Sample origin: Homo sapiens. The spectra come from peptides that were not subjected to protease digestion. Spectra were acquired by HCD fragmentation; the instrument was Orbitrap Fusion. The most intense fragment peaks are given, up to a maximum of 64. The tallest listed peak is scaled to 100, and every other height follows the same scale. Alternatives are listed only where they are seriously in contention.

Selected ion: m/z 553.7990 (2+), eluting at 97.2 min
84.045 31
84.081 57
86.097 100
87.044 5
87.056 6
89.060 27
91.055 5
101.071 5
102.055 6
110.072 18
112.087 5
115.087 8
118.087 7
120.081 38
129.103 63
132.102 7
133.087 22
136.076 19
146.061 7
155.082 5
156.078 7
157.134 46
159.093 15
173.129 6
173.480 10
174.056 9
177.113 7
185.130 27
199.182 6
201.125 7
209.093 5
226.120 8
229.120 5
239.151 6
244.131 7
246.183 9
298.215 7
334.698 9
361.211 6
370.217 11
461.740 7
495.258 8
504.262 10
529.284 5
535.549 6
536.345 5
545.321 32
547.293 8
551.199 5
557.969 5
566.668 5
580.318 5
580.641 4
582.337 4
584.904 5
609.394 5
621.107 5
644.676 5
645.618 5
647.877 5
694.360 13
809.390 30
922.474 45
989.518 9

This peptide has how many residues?
Length: 9 residues.

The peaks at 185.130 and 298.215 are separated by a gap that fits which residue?
The residue mass of leucine or isoleucine (L/I) is 113.084, which matches the gap of 113.085.

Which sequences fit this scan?
ALIDFWDKV
Reliability: 0.99
Lower-ranked matches: none

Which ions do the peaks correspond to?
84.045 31 n/a
84.081 57 immonium K-17
86.097 100 immonium L/I
87.044 5 n/a
87.056 6 n/a
89.060 27 n/a
91.055 5 n/a
101.071 5 n/a
102.055 6 n/a
110.072 18 n/a
112.087 5 n/a
115.087 8 n/a
118.087 7 y1
120.081 38 immonium F
129.103 63 n/a
132.102 7 n/a
133.087 22 n/a
136.076 19 n/a
146.061 7 n/a
155.082 5 n/a
156.078 7 n/a
157.134 46 a2
159.093 15 immonium W
173.129 6 n/a
173.480 10 n/a
174.056 9 n/a
177.113 7 n/a
185.130 27 b2
199.182 6 n/a
201.125 7 internal ID-28
209.093 5 n/a
226.120 8 n/a
229.120 5 internal ID
239.151 6 n/a
244.131 7 internal DK
246.183 9 y2
298.215 7 b3
334.698 9 n/a
361.211 6 y3
370.217 11 n/a
461.740 7 y7^2
495.258 8 b8^2
504.262 10 n/a
529.284 5 y4-18
535.549 6 n/a
536.345 5 n/a
545.321 32 n/a
547.293 8 y4
551.199 5 n/a
557.969 5 n/a
566.668 5 n/a
580.318 5 n/a
580.641 4 n/a
582.337 4 n/a
584.904 5 n/a
609.394 5 n/a
621.107 5 n/a
644.676 5 n/a
645.618 5 n/a
647.877 5 n/a
694.360 13 y5
809.390 30 y6
922.474 45 y7
989.518 9 b8